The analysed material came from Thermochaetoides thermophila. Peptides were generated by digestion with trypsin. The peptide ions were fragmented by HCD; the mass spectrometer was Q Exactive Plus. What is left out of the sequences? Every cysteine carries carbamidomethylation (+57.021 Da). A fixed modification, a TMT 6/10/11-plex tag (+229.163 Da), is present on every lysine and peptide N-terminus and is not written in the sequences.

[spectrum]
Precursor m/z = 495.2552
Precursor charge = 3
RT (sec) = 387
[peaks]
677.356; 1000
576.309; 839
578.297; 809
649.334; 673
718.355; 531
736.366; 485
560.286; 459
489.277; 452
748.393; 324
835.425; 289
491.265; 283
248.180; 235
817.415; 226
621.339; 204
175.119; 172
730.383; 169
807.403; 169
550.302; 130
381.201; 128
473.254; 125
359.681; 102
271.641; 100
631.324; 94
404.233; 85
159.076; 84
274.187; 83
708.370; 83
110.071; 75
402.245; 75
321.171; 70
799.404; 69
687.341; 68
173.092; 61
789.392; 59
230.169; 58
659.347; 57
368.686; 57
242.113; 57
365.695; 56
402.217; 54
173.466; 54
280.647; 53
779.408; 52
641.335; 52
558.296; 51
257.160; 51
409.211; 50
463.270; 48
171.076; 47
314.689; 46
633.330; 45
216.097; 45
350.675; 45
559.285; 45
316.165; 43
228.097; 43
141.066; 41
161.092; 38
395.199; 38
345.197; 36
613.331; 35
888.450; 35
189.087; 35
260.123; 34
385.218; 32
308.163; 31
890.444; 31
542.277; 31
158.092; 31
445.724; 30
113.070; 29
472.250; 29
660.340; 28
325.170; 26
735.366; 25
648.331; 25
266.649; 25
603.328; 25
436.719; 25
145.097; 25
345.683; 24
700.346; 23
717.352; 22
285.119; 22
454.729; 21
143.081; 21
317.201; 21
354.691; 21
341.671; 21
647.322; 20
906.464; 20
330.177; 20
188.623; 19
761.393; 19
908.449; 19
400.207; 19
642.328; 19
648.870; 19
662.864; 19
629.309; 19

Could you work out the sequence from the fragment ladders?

Converting the precursor at m/z 495.2552 (3+) to neutral mass gives 1482.744 Da.

y ladder as read from the C-terminus, with water plus a proton (19.018) as the base:
y1 175.119: +156.101 = R
y2 274.187: +99.068 = V
y3 402.245: +128.058 = Q
y4 489.277: +87.032 = S
y5 576.309: +87.032 = S
y6 677.356: +101.047 = T
y7 748.393: +71.037 = A
y8 835.425: +87.032 = S
y9 906.464: +71.039 = A
Last y ion to whole peptide (MH+): 577.29 = residues left unassigned

We read the b series from the N-terminus, starting from a proton (1.007):
b1 317.201: +316.194 = S with the terminal +229.16
b2 404.233: +87.032 = S
b3 491.265: +87.032 = S
b4 578.297: +87.032 = S
b5 649.334: +71.037 = A
b6 736.366: +87.032 = S
b7 807.403: +71.037 = A
b8 908.449: +101.046 = T

The peptide in the match is SSSSASATSSQVR, at 1482.748 Da by calculation.

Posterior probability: 99%
Fragment matches:
int SA-H2O	141.066
int AT-CO	145.097
y1-NH3	158.092
int SA	159.076
int TS-CO	161.092
int TS-H2O	171.076
int AT	173.092
y1	175.119
int TS	189.087
int SQ	216.097
cleaved tag	230.169
int SAT-H2O	242.113
y2-NH3	257.160
int SAT	260.123
y2	274.187
b1	317.201
y6-H2O++	330.177
y7-H2O++	365.695
y3-NH3	385.218
y3	402.245
b2	404.233
y8-H2O++	409.211
a3	463.270
y4-NH3	472.250
b3-H2O	473.254
y4	489.277
b3	491.265
a4	550.302
y5-H2O	558.296
y5-NH3	559.285
b4-H2O	560.286
y5	576.309
b4	578.297
a5	621.339
b5-H2O	631.324
b5	649.334
y6-H2O	659.347
y6	677.356
a6	708.370
b6-H2O	718.355
y7-H2O	730.383
b6	736.366
y7	748.393
a7	779.408
b7-H2O	789.392
b7	807.403
y8-H2O	817.415
y8	835.425
y9-H2O	888.450
b8-H2O	890.444
y9	906.464
b8	908.449